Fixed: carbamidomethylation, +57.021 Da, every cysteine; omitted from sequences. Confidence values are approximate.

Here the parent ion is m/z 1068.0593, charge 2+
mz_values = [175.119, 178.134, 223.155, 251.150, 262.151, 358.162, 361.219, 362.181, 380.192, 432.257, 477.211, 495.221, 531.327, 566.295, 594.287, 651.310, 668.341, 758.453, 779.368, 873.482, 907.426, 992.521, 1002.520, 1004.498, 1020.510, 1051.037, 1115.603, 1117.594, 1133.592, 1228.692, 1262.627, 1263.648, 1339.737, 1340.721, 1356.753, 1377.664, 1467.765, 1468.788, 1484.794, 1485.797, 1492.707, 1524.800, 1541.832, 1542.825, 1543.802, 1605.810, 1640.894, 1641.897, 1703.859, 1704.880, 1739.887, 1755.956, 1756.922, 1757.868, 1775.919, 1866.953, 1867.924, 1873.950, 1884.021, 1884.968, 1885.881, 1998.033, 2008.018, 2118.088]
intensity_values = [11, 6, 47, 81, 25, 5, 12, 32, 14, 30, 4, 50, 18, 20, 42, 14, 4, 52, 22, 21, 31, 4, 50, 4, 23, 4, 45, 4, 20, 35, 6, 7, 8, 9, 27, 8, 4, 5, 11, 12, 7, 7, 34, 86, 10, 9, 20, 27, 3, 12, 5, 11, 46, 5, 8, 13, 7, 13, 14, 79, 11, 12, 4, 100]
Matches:
1) HLEDVGQQLIEDNIVAVSR (confidence 0.99)
Elemental formula: C91H151N27O32
Monoisotopic mass: 2134.1018 Da
Explained intensity: 73%
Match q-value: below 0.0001
Protein match: MPN domain-containing protein (SMACR_01502, A0A8S8ZL55)
Neutral mass: 2134.104 Da
Order not fixed by the main ion series: N13-I14
Peak labels: {"175.119": "y1", "223.155": "a2", "251.150": "b2", "262.151": "y2", "358.162": "internal-LED", "361.219": "y3", "362.181": "b3-18", "380.192": "b3", "432.257": "y4", "477.211": "b4-18", "495.221": "b4", "531.327": "y5", "566.295": "a5", "594.287": "b5", "651.310": "b6", "758.453": "y7", "779.368": "b7", "873.482": "y8", "907.426": "b8", "992.521": "a9", "1002.520": "y9", "1020.510": "b9", "1115.603": "y10", "1133.592": "b10", "1228.692": "y11", "1262.627": "b11", "1339.737": "y12-17", "1356.753": "y12", "1377.664": "b12", "1467.765": "y13-17", "1484.794": "y13", "1485.797": "y13 13C", "1524.800": "y14-17", "1541.832": "y14", "1640.894": "y15", "1641.897": "y15 13C", "1703.859": "b15", "1757.868": "b16-17", "1866.953": "y17-18", "1867.924": "y17-17", "1873.950": "b17", "1884.968": "y17", "1998.033": "y18"}

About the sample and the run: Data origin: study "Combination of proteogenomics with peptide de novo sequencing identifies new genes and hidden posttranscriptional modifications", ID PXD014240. The sample is from Sordaria macrospora. Sample details: strain: R19027 (wild type); genotype: wild type; genome: PRJNA391581; material: mycelium; time: 7 days; medium: BMM liquid medium; method: trypsin digestion, pH 8. Proteins were proteolysed with trypsin.